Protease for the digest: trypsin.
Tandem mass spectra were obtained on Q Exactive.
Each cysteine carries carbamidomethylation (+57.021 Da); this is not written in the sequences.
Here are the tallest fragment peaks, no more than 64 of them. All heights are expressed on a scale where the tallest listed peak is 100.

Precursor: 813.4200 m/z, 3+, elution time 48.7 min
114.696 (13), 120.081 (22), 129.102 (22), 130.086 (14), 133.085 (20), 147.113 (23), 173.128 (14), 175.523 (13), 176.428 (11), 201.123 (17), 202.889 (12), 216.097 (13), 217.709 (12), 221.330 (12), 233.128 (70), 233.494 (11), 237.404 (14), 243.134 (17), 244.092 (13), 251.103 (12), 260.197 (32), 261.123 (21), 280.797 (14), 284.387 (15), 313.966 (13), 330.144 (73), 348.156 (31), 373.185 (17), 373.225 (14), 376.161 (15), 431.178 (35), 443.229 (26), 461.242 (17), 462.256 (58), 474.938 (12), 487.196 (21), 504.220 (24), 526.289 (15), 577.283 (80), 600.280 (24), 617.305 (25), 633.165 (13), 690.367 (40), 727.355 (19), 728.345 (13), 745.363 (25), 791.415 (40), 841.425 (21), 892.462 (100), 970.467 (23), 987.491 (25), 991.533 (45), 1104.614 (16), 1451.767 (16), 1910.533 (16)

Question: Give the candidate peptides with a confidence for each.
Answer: QNFNLQLEPYSLVTTLN(deam)SDLK
Certainty: 0.99

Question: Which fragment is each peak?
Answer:
ion	m/z
F immonium	120.081
y1-H2O	129.102
y1-NH3	130.086
y1	147.113
int. SL-CO	173.128
int. SL	201.123
int. PY-CO	233.128
int. LE	243.134
int. YS	251.103
y2	260.197
int. PY	261.123
int. PYS-H2O	330.144
int. PYS	348.156
int. NFN	376.161
int. LN(deam)SD	431.178
int. PYSL	461.242
y4	462.256
b4-NH3	487.196
b4	504.220
y5	577.283
b5-NH3	600.280
b5	617.305
y6	690.367
b6-H2O	727.355
b6	745.363
y7	791.415
b7-NH3	841.425
y8	892.462
b8-NH3	970.467
b8	987.491
y9	991.533
y10	1104.614
y13	1451.767